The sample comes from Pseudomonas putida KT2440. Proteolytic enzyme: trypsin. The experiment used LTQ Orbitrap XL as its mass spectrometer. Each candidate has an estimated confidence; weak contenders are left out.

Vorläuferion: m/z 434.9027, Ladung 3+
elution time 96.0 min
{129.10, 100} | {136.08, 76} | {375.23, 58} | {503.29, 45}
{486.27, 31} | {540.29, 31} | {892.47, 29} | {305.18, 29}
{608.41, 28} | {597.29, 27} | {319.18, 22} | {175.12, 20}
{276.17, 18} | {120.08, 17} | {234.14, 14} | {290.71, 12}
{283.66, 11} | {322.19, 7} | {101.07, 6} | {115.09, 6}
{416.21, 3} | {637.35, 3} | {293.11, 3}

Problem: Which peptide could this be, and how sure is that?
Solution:
#1 LAHFAPYQVTR | firm, 99%

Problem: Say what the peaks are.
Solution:
101.07,immonium Q
120.08,immonium F
136.08,immonium Y
175.12,y1
276.17,y2
319.18,b6++
322.19,b3
375.23,y3
486.27,y4-NH3
503.29,y4
540.29,b5
637.35,b6
Another precursor seems to contribute: LGLKPVVYEASK (3+), giving y2 234.14, y3 305.18, y5 597.29, b6 608.41, y8 892.47